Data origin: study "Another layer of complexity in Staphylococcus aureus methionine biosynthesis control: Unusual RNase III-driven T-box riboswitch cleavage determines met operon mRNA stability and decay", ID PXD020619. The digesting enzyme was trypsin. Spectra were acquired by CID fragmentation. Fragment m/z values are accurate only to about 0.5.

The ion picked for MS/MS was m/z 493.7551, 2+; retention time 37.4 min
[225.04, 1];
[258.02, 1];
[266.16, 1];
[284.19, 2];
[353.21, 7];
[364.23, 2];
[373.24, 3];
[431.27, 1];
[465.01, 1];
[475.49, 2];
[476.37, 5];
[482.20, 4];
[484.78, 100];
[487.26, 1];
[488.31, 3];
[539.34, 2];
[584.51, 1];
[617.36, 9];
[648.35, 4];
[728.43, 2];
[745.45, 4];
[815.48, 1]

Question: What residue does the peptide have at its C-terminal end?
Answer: K (lysine).

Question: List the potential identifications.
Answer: QLQEGFEK[Label:13C(6)15N(2)]
Est. probability: 99%

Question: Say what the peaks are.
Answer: 284.19: y2; 353.21: b3-NH3; 364.23: y6-H2O 2+; 373.24: y6 2+; 431.27: y3; 482.20: b4-NH3; 484.78: p-H2O 2+; 488.31: y4; 617.36: y5; 728.43: y6-NH3; 745.45: y6

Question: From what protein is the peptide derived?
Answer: D-alanine aminotransferase (dat, P63511), residues 268 to 275.